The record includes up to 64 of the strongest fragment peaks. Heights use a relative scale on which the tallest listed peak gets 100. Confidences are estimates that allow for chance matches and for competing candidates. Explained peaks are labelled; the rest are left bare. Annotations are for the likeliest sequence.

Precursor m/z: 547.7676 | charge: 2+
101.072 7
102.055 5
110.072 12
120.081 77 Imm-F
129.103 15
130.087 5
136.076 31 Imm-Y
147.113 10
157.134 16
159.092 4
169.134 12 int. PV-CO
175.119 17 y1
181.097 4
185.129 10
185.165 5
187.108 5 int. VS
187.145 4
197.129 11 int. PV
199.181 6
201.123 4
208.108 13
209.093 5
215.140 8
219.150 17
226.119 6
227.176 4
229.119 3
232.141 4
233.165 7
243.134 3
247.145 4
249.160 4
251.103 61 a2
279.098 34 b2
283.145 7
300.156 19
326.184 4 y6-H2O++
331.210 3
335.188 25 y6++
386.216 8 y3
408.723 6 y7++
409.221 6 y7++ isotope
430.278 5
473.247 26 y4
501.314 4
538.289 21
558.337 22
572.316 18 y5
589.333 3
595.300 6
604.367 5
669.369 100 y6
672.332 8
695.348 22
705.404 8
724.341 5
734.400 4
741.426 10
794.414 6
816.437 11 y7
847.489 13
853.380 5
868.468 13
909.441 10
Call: DYFPVSPNR [almost certain]
Mods: none
Molecular formula: C50H71N13O15
Calculated monoisotopic mass: 1093.5193 Da
Mass error: +1.3 ppm
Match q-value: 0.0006

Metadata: The sample comes from Mus musculus. Recorded for this sample: strain: T. gondii ME49 expressing GFP and luciferase; material: bone marrow-derived dendritic cells; treatment: Toxoplasma gondii infection; time: 2 h post-infection. Digested with trypsin. Note that the data were acquired on Q Exactive HF with HCD fragmentation.